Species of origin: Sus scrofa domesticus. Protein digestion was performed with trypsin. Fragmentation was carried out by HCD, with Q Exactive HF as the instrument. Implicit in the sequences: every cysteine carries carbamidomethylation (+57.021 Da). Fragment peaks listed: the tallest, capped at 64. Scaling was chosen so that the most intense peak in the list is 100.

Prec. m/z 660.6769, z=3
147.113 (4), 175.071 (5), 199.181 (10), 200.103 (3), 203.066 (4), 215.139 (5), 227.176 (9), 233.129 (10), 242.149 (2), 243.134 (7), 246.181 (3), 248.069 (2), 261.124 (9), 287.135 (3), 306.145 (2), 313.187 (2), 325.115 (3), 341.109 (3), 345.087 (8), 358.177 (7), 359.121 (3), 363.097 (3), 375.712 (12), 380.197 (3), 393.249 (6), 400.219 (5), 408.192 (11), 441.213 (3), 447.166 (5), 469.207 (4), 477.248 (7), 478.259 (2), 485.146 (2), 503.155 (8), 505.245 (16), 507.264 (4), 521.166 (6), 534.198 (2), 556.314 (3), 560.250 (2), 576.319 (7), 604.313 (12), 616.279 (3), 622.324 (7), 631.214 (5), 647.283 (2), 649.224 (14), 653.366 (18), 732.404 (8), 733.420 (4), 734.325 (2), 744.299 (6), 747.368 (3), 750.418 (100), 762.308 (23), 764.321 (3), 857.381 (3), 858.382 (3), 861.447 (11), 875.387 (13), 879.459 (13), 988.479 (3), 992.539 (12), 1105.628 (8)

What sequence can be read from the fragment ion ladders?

Taking the precursor at m/z 660.6769 with its charge of 3+, we get a neutral mass of 1979.009 Da.

For the y series, read from the C-terminus and start from water plus a proton (19.018):
y1 147.113: +128.095 = K
y2 246.181: +99.068 = V
y3 393.249: +147.068 = F
y4 556.314: +163.065 = Y
y5 653.366: +97.052 = P
y6 750.418: +97.052 = P
y7 879.459: +129.041 = E
y8 992.539: +113.080 = L/I
y9 1105.628: +113.089 = L/I
From the last y ion to the intact peptide (MH+): 874.39 = a gap that this step does not resolve

The b ladder begins at 1.007 (a proton) and is read from the N-terminus:
b2 203.066: +202.059 = a gap that may be A + M, or D + S (this step gives no order)
b3 363.097: +160.031 = C(+57.02)
b5 521.166: +158.069 = a gap that may be A + S, or G + T (this step gives no order)
b6 649.224: +128.058 = Q
b7 762.308: +113.084 = L/I
b8 875.387: +113.079 = L/I
b9 988.479: +113.092 = L/I

Putting the steps together: [202.059 Da]C[158.069 Da]QLLLLEPPYFVK. This is not a full sequence. I and L are not distinguished.

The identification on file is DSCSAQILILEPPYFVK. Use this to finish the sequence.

202.059 Da is DS, whose residues add up to 202.059.
158.069 Da is SA, whose residues add up to 158.069.
The whole peptide comes to 1979.007 Da, against 1979.009 measured.

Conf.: firm
What each peak is: 147.113 y1 | 175.071 a2 | 199.181 internal IL-CO | 200.103 internal AQ | 203.066 b2 | 215.139 internal LE-CO | 227.176 internal IL | 233.129 internal PY-CO | 242.149 internal QI | 243.134 internal LE | 246.181 y2 | 248.069 internal SC | 261.124 internal PY | 287.135 internal SAQ | 313.187 internal AQI | 345.087 b3-H2O | 358.177 internal PPY | 363.097 b3 | 375.712 y6++ | 393.249 y3 | 400.219 internal SAQI | 408.192 internal PYF | 447.166 internal CSAQ | 503.155 b5-H2O | 505.245 internal PPYF | 521.166 b5 | 556.314 y4 | 604.313 internal PPYFV | 631.214 b6-H2O | 649.224 b6 | 653.366 y5 | 744.299 b7-H2O | 750.418 y6 | 762.308 b7 | 857.381 b8-H2O | 858.382 b8-H2O M+1 | 861.447 y7-H2O | 875.387 b8 | 879.459 y7 | 988.479 b9 | 992.539 y8 | 1105.628 y9